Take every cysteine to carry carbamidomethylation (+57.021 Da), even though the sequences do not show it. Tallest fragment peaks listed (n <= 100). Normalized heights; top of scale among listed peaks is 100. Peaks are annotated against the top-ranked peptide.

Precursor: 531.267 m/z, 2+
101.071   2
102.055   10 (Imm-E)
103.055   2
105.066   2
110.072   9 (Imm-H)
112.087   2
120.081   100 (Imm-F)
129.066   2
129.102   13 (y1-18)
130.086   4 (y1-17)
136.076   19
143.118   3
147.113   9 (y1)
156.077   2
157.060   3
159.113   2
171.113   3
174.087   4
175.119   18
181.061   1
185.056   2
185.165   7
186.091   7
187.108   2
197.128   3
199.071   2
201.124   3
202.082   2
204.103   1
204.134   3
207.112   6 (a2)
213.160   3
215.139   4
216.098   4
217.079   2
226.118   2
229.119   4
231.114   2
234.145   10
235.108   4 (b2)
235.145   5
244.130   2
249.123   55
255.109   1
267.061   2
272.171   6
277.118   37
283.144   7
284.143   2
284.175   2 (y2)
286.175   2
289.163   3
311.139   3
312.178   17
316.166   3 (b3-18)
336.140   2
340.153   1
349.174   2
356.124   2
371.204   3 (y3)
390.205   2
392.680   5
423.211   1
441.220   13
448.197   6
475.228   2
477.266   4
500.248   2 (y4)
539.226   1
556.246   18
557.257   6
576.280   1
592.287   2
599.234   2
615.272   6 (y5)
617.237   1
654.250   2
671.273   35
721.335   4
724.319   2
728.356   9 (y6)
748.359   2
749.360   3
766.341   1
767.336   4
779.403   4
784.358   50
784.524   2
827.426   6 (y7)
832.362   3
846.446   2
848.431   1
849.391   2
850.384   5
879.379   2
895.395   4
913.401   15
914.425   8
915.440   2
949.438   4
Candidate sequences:
1. FSVIDESHK (confidence 0.99)
Monoisotopic mass: 1060.5189 Da
Bonds covered: 7 of 8
Measured neutral mass: 1060.519 Da
Order not shown by the fragments: F1-S2

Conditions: Peptides were produced with trypsin as the protease. Fragmentation: HCD.